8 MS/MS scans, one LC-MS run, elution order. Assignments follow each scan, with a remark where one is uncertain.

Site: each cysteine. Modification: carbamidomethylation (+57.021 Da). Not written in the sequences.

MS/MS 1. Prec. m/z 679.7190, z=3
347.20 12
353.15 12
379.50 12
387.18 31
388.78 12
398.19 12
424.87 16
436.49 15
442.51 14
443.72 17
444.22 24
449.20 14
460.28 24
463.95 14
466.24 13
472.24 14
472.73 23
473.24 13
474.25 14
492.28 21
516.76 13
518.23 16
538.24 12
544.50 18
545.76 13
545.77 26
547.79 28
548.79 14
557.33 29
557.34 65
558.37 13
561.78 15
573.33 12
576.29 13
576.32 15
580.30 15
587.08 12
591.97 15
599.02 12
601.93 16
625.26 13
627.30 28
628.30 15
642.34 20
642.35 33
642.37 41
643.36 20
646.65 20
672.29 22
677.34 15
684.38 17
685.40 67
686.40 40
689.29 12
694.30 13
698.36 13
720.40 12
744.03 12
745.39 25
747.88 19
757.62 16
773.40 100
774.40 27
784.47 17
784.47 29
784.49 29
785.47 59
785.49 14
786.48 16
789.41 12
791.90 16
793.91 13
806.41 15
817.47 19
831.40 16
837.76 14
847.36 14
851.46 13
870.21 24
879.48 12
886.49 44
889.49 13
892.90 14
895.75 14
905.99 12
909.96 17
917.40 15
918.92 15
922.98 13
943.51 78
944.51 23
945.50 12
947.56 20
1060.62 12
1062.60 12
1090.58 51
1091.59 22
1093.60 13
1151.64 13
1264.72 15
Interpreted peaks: 347.20 y3; 387.18 b7^2+; 443.72 b8^2+; 460.28 y4; 472.24 b4 or b9^2+; 545.77 b10^2+; 547.79 y9^2+; 557.34 y5; 558.37 y5 isotope; 576.32 y10^2+; 627.30 b11^2+; 642.37 b6; 643.36 b6 isotope; 685.40 y6; 698.36 y12^2+; 773.40 b7; 774.40 b7 isotope; 784.47 y7; 789.41 b14^2+; 886.49 b8; 895.75 b16^2+; 943.51 b9; 944.51 b9 isotope; 947.56 y8; 1090.58 b10; 1091.59 b10 isotope; 1151.64 y10; 1264.72 y11
Top hit: RLAMVAMLGFYVQPLVTK
Confidence in the match: firm
Mods: none
Bonds covered: 11 of 17
Observed mass: 2036.135 Da
Stretches of unproven order: R1-A6, T17-K18

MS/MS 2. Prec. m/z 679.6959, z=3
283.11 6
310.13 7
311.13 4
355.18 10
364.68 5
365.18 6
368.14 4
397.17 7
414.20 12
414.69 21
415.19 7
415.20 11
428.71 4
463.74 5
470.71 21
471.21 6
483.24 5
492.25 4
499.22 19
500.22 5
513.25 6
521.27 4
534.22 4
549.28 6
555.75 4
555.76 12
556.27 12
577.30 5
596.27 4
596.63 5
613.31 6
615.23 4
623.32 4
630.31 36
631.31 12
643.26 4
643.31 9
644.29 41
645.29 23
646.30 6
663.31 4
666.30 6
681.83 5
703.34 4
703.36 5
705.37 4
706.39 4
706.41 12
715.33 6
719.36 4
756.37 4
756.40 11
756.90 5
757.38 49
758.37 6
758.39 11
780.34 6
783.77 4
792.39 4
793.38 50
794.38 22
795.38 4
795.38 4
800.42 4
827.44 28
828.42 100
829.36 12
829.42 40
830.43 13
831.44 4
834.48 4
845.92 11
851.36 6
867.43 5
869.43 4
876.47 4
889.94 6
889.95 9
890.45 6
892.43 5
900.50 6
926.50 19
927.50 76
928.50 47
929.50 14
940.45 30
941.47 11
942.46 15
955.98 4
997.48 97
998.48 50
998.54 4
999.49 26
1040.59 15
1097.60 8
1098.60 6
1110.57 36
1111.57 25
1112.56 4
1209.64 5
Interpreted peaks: 355.18 y3; 414.20 a4; 414.69 b8^2+; 470.71 y7^2+; 483.24 y4; 499.22 y8^2+; 513.25 b5; 549.28 b11^2+; 556.27 y9^2+; 613.31 y5-NH3; 630.31 y5; 631.31 y5 isotope; 644.29 b6; 757.38 b7; 758.37 b7 isotope; 793.38 y6; 794.38 y6 isotope; 828.42 b8; 829.36 b8 isotope; 927.50 b9; 928.50 b9 isotope; 940.45 y7; 941.47 y7 isotope; 997.48 y8; 998.48 y8 isotope; 1040.59 b10; 1097.60 b11; 1098.60 b11 isotope; 1110.57 y9; 1111.57 y9 isotope; 1209.64 y10
Top hit: N[+0.9840]GRLAMIAVLGFYFQHAK
Confidence in the match: good
Mods: deamidation on N1
Bonds covered: 11 of 17
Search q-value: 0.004
Observed mass: 2036.066 Da
Stretches of unproven order: N1-A5, H16-K18

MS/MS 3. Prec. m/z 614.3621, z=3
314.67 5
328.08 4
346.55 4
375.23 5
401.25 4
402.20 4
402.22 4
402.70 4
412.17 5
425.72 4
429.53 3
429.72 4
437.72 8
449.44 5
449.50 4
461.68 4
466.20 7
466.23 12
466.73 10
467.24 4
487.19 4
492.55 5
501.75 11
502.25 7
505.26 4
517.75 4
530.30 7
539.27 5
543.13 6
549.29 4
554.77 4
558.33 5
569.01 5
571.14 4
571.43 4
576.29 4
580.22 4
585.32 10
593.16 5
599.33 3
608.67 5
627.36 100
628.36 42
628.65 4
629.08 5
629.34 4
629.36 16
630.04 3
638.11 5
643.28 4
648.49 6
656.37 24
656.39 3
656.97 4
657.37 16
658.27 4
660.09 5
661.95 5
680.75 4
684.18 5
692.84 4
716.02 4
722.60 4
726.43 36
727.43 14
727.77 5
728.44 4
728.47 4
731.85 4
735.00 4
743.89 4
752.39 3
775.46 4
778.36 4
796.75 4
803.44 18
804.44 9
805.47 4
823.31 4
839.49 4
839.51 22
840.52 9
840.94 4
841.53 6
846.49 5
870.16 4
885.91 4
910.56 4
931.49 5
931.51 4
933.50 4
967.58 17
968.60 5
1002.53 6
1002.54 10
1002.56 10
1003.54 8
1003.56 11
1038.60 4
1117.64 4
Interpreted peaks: 401.25 y3; 437.72 b8^2+; 466.23 b9^2+; 501.75 b10^2+; 530.30 y4; 585.32 b5; 627.36 y5; 628.36 y5 isotope; 656.37 b6 or b13^2+; 726.43 y6; 727.43 y6 isotope; 803.44 b7; 804.44 b7 isotope; 839.51 y7; 840.52 y7 isotope; 910.56 y8; 931.49 b9; 967.58 y9; 968.60 y9 isotope; 1002.56 b10; 1038.60 y10
Top hit: RLAMLAFAGALVPELLR
Confidence in the match: firm
Mods: none
Bonds covered: 9 of 16
Observed mass: 1840.064 Da
Stretches of unproven order: R1-L5, A6-F7, L15-R17

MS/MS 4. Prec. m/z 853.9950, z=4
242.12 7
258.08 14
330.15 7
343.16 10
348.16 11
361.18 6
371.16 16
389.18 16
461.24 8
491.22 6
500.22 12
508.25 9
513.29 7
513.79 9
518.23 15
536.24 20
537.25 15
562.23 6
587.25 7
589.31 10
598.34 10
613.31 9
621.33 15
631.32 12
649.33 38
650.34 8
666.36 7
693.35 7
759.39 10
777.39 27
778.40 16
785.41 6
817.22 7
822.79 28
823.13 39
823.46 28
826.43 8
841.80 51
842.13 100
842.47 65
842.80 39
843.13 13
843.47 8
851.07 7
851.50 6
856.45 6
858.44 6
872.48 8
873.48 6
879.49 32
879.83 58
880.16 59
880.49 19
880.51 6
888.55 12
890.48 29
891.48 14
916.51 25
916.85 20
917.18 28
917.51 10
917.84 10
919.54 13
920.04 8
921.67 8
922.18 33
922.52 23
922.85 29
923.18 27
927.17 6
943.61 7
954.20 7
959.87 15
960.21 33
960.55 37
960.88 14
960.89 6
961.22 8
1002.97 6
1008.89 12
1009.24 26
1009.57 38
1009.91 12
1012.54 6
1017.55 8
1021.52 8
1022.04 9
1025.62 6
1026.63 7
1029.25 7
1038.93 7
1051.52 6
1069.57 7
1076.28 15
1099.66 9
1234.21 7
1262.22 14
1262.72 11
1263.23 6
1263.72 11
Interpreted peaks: 258.08 b3-H2O; 371.16 b4-H2O; 389.18 b4; 508.25 a5; 513.29 y9^2+; 518.23 b5-H2O; 536.24 b5; 598.34 y11^2+; 621.33 a6; 631.32 b6-H2O; 649.33 b6; 650.34 b6 isotope; 759.39 b7-H2O or b22^3+; 777.39 b7; 778.40 b7 isotope; 823.13 y23^3+; 842.13 y24^3+ or y16-H2O^2+; 851.07 y16^2+; 872.48 b8-H2O; 879.83 y25^3+; 888.55 y8; 890.48 b8; 891.48 b8 isotope; 919.54 y17^2+ or a9; 922.18 y26^3+; 960.21 y27^3+ or y18-H2O^2+; 1017.55 b19^2+; 1026.63 b10-H2O; 1099.66 y20^2+; 1262.22 y24^2+
Top hit: STSLFLQIGPGDFLVHHAIALGLHTTTLILVK
Confidence in the match: firm
Mods: none
Bonds covered: 12 of 31
Observed mass: 3411.951 Da
Stretches of unproven order: S1-L4, P10-D12, F13-H16, H17-I19, A20-L21, G22-L23, T25-K32

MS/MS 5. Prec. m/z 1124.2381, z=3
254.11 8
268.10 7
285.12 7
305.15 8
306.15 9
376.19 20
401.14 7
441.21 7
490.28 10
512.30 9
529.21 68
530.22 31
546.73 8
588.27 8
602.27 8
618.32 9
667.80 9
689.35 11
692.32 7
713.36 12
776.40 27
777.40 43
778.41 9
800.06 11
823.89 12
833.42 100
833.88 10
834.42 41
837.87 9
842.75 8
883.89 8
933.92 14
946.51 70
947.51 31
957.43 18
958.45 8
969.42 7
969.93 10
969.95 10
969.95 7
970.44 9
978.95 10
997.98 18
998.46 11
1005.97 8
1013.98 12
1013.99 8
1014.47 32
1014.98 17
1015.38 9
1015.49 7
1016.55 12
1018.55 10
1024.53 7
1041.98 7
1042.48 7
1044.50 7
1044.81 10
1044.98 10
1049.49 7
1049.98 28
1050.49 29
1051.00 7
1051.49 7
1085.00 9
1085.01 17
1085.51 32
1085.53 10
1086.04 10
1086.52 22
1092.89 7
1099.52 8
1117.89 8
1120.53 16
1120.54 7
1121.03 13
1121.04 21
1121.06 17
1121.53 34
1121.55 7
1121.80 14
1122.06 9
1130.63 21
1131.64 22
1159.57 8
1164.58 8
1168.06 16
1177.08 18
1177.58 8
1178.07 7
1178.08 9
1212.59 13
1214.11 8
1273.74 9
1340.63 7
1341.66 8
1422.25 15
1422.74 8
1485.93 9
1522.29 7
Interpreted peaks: no assignments
Top hit: no reliable match
Observed mass: 3369.692 Da

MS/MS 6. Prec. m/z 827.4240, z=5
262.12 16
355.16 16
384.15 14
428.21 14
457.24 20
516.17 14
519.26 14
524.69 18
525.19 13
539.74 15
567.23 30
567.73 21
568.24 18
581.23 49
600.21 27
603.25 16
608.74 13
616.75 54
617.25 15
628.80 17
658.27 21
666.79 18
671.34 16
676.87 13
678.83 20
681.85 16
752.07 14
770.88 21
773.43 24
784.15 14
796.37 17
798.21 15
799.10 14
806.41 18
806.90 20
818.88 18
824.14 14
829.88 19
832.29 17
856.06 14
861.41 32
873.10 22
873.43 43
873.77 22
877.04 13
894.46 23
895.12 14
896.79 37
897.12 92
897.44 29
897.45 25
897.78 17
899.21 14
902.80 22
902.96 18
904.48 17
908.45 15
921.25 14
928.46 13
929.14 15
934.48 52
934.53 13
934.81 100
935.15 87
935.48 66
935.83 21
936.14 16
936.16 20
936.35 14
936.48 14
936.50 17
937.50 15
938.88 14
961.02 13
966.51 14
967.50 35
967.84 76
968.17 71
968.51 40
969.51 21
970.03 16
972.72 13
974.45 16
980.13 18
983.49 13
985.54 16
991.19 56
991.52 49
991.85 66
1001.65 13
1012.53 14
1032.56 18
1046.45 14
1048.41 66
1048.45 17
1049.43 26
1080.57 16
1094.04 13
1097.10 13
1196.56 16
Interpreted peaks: 262.12 y2; 355.16 b3-H2O; 581.23 b10^2+; 616.75 b11^2+; 796.37 y7; 824.14 precursor-H2O^5+; 934.48 b8; 935.15 y26^3+; 968.17 y27^3+; 991.85 y28^3+; 1012.53 y19^2+; 1048.41 b9
Top hit: WDAHYGFGNIAVIATNIEHEAVLAAITDSAWVARAHN[+0.9840]K
Confidence in the match: fair
Observed mass: 4132.084 Da

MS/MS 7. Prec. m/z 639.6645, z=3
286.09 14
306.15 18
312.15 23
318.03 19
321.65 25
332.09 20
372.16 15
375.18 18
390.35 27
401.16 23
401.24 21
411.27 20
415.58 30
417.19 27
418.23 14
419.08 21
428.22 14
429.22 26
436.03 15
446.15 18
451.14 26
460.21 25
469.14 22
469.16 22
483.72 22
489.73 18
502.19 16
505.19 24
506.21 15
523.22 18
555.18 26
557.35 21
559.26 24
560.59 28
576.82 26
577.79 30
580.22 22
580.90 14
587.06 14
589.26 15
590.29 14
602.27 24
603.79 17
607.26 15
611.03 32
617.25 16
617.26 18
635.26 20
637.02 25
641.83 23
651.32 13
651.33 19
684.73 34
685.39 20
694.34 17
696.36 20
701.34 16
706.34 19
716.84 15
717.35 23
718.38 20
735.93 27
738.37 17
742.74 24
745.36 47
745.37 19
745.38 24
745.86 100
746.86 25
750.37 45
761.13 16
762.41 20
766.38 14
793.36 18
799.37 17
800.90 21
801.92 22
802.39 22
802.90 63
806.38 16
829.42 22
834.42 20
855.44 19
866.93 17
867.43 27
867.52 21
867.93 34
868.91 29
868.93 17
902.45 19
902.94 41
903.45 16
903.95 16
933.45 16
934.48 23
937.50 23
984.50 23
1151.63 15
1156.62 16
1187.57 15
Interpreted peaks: 332.09 b3; 555.18 y5; 617.26 b6-H2O; 635.26 b6; 641.83 y12^2+; 750.37 b14^2+; 866.93 y16^2+; 902.94 y17^2+
Top hit: LAM[+15.9949]TAMLGLEVQ[+0.9840]SHITGK
Confidence in the match: speculative
Other contenders: LAM[+15.9949]TAMLGLEVQ[+0.9840]SHLTGK [speculative]
Observed mass: 1915.972 Da

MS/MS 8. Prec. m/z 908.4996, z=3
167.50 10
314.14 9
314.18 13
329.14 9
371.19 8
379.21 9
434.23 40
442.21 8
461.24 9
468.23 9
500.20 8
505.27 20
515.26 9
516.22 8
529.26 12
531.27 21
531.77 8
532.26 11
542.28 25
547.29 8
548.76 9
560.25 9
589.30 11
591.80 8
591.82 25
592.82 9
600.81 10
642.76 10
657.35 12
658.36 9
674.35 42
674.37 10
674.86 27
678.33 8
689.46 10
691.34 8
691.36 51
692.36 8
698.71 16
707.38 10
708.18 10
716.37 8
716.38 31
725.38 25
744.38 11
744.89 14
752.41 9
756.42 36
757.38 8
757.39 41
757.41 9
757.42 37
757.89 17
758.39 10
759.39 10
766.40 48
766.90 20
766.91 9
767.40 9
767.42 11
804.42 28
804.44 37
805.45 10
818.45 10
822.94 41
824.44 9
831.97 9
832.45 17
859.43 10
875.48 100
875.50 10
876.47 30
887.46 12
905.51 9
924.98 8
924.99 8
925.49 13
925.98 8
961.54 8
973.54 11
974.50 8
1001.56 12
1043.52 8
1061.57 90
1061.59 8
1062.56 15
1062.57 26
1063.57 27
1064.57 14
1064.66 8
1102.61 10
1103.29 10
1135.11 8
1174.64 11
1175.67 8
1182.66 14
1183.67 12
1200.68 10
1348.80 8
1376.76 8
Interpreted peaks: 434.23 y4; 505.27 y5; 531.27 y9^2+; 657.35 b5; 674.35 b11^2+; 691.36 y6; 692.36 y6 isotope; 725.38 b12^2+; 756.42 b6; 757.38 b6 isotope; 766.40 b13-H2O^2+; 804.44 y7; 805.45 y7 isotope; 822.94 b14-H2O^2+; 832.45 b14^2+; 859.43 a7; 875.48 y8; 887.46 b7; 925.49 b15^2+; 1043.52 y9-H2O; 1061.57 y9; 1174.64 y10; 1175.67 y10 isotope; 1182.66 b10-H2O; 1183.67 b10-H2O isotope; 1200.68 b10 or y20^2+; 1376.76 y12
Top hit: PILFWVMLTVFTTIWALWATSVK
Confidence in the match: firm
Mods: none
Bonds covered: 12 of 22
Observed mass: 2722.477 Da
Stretches of unproven order: P1-W5, L8-F11, T20-K23

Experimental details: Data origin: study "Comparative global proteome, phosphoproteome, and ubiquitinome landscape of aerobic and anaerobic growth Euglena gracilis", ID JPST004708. The sample material stems from Euglena gracilis. Recorded for this sample: strain: NIES-48; material: cells; treatment: aerobic; medium: nitrogen-free modified Cramer-Myers medium pH 3.5; extract: K-epsilon-GG ubiquitin remnant peptide enrichment; method: timsTOF HT, 60 min gradient, DDA. Protein cleavage by trypsin. The fragment scans are low resolution (about ±0.5 m/z).